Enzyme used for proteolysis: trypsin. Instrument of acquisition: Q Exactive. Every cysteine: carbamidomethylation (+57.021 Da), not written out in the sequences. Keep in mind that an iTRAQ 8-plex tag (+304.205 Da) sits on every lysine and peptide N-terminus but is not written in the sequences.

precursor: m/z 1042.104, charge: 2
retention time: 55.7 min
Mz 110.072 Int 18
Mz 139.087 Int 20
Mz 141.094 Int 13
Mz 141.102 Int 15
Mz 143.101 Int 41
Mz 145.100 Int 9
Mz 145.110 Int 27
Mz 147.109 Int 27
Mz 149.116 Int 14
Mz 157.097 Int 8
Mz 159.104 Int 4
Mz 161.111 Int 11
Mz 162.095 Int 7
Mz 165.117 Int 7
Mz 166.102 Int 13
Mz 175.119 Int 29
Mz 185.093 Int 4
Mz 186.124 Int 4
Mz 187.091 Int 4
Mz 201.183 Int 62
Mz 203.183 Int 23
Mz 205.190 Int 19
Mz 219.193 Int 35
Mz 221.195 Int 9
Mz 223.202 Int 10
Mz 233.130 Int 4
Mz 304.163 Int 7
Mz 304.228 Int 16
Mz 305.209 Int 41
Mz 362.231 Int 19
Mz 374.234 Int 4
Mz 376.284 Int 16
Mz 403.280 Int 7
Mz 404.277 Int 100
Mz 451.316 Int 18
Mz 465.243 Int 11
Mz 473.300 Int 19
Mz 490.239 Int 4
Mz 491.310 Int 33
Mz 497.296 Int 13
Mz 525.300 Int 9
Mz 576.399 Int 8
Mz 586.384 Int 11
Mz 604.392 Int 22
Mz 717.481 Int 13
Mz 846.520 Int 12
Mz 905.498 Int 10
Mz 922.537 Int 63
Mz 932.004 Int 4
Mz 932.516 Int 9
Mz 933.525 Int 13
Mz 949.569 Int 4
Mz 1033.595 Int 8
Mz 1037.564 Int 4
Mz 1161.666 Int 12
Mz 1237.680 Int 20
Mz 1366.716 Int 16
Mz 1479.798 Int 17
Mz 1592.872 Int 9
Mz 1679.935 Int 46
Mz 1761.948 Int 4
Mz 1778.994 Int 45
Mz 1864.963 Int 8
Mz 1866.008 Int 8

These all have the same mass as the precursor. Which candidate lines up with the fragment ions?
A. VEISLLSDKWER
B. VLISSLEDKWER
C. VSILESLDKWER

C = VSILESLDKWER.

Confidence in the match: confident, 99%
Peak identities: 175.119 [y1], 304.163 [y2], 376.284 [a1], 404.277 [b1], 473.300 [b2-18], 490.239 [y3], 491.310 [b2], 576.399 [a3], 586.384 [b3-18], 604.392 [b3], 717.481 [b4], 846.520 [b5], 905.498 [y4-17], 922.537 [y4], 1033.595 [precursor-17^2+], 1037.564 [y5], 1161.666 [b8], 1237.680 [y7], 1366.716 [y8], 1479.798 [y9], 1592.872 [y10], 1679.935 [y11]